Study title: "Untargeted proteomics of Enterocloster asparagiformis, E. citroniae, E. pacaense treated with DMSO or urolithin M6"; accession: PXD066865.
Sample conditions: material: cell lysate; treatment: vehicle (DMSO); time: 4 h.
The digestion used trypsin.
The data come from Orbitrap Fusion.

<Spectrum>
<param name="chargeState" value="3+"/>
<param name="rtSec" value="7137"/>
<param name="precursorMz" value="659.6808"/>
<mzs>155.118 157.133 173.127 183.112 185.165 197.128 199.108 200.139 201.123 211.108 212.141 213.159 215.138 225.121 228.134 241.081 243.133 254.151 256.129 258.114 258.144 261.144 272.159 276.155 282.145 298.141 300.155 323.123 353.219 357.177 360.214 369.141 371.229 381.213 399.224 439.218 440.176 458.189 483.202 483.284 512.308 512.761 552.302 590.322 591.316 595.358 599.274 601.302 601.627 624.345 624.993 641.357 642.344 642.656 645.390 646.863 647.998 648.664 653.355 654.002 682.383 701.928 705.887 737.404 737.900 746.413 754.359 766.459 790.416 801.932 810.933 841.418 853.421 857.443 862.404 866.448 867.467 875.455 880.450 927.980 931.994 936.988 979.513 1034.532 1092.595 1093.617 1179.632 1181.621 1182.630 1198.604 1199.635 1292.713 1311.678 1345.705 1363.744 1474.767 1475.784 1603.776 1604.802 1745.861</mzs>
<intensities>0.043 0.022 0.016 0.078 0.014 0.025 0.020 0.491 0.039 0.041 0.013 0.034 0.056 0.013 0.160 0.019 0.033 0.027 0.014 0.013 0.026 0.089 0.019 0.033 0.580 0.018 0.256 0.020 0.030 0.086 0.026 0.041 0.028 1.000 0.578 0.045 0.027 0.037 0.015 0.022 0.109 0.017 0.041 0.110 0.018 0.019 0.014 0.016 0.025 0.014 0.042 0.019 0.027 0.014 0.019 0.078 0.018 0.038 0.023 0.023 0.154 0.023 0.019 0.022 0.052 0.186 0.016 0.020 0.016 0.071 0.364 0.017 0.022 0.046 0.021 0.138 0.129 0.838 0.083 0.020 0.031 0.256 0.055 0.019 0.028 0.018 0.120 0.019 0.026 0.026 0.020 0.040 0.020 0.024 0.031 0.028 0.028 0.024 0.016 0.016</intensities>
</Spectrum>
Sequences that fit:
1) NLEEQAISLVGRDIYEK [very high, 99%]
Elemental formula: C86H141N23O30
Theoretical neutral mass: 1976.0215 Da
Cleavages seen: 13 of 16
Protein: UDP-galactopyranose mutase (glf, C0CUC4)
Organism: [Clostridium] asparagiforme
Neutral mass: 1976.021 Da
Ion assignments:
276.155 → y(2)
439.218 → y(3)
552.302 → y(4)
880.450 → y(7)
979.513 → y(8)
1092.595 → y(9)
1179.632 → y(10)
590.322 → y(10)^2
1292.713 → y(11)
646.863 → y(11)^2
1363.744 → y(12)
682.383 → y(12)^2
746.413 → y(13)^2
810.933 → y(14)^2
875.455 → y(15)^2
931.994 → y(16)^2
228.134 → b(2)
357.177 → b(3)
258.144 → y(2)-H2O
1474.767 → y(13)-NH3
737.404 → y(13)-H2O^2
737.900 → y(13)-NH3^2
801.932 → y(14)-H2O^2
866.448 → y(15)-H2O^2
211.108 → b(2)-NH3
200.139 → a(2)
654.002 → prec-NH3^3
173.127 → int. IS-CO
183.112 → int. IS-H2O
185.165 → int. LV-CO
201.123 → int. IS
213.159 → int. LV
215.138 → int. LE-CO
225.121 → int. LE-H2O
243.133 → int. LE
254.151 → int. AIS-H2O
272.159 → int. AIS
458.189 → int. EEQA